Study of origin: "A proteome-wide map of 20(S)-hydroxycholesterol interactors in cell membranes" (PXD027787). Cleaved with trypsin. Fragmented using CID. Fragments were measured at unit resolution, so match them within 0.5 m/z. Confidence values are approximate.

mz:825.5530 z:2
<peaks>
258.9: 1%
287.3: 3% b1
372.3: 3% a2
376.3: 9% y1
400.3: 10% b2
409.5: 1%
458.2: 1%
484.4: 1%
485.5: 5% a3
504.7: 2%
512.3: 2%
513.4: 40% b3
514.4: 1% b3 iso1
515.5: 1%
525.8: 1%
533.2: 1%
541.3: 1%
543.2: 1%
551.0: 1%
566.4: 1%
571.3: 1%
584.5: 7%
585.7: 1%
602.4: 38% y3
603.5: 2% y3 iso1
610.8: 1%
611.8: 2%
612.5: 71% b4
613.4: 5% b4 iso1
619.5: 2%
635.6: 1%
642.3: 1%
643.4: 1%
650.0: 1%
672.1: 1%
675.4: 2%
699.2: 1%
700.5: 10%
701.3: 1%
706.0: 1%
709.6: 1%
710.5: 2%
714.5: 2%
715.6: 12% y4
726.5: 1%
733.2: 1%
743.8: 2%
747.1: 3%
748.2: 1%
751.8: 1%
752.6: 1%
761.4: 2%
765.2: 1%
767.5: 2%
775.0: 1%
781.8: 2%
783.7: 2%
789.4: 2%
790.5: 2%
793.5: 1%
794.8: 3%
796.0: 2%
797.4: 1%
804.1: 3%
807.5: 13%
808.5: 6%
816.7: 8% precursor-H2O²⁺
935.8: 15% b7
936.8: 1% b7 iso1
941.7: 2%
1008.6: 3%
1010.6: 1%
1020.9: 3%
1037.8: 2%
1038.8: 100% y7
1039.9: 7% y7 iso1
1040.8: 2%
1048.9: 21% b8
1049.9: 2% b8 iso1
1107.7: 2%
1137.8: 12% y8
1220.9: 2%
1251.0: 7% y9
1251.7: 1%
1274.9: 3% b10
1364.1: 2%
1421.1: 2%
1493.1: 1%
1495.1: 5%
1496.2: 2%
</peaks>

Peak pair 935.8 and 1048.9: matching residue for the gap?
The match is leucine or isoleucine (L/I): gap 113.1, residue mass 113.1.

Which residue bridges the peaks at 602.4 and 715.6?
The match is leucine or isoleucine (L/I): gap 113.2, residue mass 113.1.

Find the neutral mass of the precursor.
The expression (m/z − 1.00728) × 2 evaluates to 1649.091 Da.

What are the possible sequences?
[+229.1629]-GLLVPILLPEK[+229.1629]
Posterior probability: 0.99

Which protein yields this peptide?
Mannose-P-dolichol utilization defect 1 protein (Mpdu1, Q9R0Q9), residues 11 to 21.

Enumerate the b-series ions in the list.
b1, b2, b3, b4, b7, b8 and b10.